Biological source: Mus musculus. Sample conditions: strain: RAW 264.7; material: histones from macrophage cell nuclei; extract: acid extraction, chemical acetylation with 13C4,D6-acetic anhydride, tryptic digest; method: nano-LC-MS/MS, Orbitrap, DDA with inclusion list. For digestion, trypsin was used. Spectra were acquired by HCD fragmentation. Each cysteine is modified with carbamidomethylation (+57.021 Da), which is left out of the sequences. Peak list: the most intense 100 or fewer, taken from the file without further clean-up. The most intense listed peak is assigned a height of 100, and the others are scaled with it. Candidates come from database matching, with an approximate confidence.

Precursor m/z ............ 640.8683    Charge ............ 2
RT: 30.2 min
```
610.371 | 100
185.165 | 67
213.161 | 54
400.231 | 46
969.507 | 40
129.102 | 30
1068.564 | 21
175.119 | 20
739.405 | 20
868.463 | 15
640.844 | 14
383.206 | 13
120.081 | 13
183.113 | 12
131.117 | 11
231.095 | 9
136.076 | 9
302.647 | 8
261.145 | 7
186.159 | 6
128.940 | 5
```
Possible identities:
1. LVVTEEPIPQR [confident, 99%]
PTMs: none
Molecular formula: C57H97N15O18
Mass error: +6.6 ppm
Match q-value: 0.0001
Source protein: Proliferation marker protein Ki-67 (Mki67, E9PVX6)
Species: Mus musculus
Identified fragments: 175.119 -> y1, 400.231 -> y3, 610.371 -> y5, 739.405 -> y6, 868.463 -> y7, 969.507 -> y8, 1068.564 -> y9, 213.161 -> b2, 383.206 -> y3-NH3, 185.165 -> a2